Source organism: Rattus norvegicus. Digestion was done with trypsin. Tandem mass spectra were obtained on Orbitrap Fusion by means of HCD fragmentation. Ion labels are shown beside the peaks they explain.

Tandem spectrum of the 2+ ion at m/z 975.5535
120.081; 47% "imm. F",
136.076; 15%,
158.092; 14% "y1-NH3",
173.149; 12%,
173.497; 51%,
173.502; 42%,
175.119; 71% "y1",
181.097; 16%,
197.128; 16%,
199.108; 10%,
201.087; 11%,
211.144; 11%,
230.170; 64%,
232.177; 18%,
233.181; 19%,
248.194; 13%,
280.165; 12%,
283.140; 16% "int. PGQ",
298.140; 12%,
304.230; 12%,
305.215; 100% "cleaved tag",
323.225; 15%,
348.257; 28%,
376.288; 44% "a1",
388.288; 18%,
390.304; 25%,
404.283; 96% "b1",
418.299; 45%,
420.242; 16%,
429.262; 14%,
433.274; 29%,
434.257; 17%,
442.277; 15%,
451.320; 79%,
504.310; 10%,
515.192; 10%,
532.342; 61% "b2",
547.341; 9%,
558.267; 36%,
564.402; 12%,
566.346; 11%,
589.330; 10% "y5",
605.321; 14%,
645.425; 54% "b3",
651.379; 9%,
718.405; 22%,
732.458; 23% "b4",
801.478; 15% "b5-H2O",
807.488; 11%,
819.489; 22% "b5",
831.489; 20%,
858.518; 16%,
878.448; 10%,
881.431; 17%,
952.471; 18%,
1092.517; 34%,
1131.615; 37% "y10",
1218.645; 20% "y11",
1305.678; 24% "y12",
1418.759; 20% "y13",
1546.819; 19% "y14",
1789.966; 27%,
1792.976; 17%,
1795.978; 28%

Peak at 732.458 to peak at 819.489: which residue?
Peak-to-peak difference 87.031; matches serine (S), residue mass 87.032.

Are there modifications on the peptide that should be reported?
Yes (a TMTpro tag on the N-terminus).

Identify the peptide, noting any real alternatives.
1. [TMTpro]-VQLSSPGQLFTALER, 99%

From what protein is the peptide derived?
Alpha-mannosidase 2C1 (Man2c1, P21139), residues 487 to 501.